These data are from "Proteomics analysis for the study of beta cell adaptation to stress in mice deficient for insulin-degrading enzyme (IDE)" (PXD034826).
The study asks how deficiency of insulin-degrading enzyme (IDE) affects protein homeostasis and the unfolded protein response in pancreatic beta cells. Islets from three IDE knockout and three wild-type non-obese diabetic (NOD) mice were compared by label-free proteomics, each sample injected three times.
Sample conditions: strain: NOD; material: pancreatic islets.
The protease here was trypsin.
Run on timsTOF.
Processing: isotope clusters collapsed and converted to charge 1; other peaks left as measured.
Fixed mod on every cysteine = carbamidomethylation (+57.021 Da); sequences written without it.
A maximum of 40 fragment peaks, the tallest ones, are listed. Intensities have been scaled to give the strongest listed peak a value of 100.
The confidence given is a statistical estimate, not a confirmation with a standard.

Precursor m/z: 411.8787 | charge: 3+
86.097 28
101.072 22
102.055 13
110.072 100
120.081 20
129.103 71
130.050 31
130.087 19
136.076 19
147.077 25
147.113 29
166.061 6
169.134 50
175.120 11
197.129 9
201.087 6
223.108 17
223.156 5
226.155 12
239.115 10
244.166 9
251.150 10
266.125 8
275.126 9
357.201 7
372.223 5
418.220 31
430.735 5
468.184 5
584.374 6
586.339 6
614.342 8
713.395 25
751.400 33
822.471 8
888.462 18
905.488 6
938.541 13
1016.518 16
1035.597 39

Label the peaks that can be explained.
147.077 y(1), 418.220 b(4), 614.342 b(6), 751.400 b(7), 888.462 b(8), 1016.518 b(9), 130.050 y(1)-NH3, 201.087 y(2)-NH3, 101.072 Q immonium, 110.072 H immonium, 120.081 F immonium

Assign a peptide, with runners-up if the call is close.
{"RFGGPVHHQAQ": "99%"}

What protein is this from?
ELAV-like protein 1 (Elavl1, P70372), residues 206 to 216.

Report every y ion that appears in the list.
y1.

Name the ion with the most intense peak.
m/z 110.072 represents H immonium, namely the immonium ion of histidine.